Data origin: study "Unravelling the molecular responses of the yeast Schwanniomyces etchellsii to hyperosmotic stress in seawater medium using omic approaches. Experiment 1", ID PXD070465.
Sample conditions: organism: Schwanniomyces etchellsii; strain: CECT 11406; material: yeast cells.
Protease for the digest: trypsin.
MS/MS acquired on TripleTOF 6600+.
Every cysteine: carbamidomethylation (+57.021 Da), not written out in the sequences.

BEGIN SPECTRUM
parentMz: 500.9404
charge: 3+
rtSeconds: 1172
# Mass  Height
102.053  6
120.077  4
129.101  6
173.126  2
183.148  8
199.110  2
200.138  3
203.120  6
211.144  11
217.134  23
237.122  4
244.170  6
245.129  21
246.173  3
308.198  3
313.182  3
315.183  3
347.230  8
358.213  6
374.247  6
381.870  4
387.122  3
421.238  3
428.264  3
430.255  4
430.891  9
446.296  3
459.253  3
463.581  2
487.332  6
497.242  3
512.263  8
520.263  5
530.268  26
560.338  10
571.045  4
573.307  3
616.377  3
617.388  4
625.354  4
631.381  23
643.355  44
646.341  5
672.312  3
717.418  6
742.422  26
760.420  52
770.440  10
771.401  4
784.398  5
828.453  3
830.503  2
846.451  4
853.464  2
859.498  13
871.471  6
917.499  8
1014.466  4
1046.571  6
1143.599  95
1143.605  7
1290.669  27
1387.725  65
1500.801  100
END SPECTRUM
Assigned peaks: 374.247 y3; 487.332 y4; 244.170 y4++; 616.377 y5; 717.418 y6; 917.499 y8; 459.253 y8++; 1143.599 y10; 381.870 y10+++; 1290.669 y11; 430.891 y11+++; 1387.725 y12; 211.144 b2; 358.213 b3; 784.398 b7; 1014.466 b9; 828.453 y7-H2O; 183.148 a2; 1500.801 parent; 102.053 Imm-E
Sequence: IPFPEAETELKAR (secure, 99%)
PTMs: none
Molecular formula: C68H109N17O21
Calculated mass: 1499.7984 Da
Precursor error: +0.7 ppm
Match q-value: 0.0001
Order taken from the database: P4-E5, A6-E7, K11-R13
Probable second peptide in the scan: KWQSLVEANVTVK (3+), giving 315.183 b2; 347.230 y3; 446.296 y4; 530.268 b4; 560.338 y5; 643.355 b5; 742.422 b6; 760.420 y7